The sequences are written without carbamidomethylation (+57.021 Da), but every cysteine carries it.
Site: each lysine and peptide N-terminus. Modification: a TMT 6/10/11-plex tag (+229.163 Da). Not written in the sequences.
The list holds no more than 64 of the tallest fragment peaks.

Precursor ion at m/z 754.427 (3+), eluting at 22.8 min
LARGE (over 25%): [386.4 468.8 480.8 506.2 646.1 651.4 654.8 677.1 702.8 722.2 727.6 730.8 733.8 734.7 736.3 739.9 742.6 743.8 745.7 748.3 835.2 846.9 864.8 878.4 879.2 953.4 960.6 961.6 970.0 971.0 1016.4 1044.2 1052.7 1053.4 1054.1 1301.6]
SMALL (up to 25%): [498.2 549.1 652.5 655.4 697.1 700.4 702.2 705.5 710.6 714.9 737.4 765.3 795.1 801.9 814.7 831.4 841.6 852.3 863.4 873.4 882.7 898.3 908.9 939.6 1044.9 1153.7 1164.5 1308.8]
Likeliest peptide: PGGGPGLSTPGGHPKPPHR (confidence 99%)
Molecular formula: C95[13C]8H163N29[15N]2O26; Calculated mass: 2260.2595 Da; Explained intensity: 34%; Species: Homo sapiens; Order taken from the database: P1-G2, P5-L7, P10-G12, P16-H18
Peak identities:
480.8 y6++
498.2 b4+
506.2 y4+
651.4 b13++
654.8 y10++
705.5 y11++
765.3 b7+
852.3 b8+
863.4 y5+
878.4 b15++
882.7 y15++
939.6 y17++
953.4 b9+
960.6 y6+
961.6 y6+ iso1
1044.2 b18++
1164.5 b12+
1301.6 b13+
1308.8 y10+

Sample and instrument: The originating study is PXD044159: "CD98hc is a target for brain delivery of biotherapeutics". Taxon: Homo sapiens. Proteins were digested with trypsin. These are CID spectra acquired on Orbitrap Fusion. The fragment scans are low resolution (about ±0.5 m/z).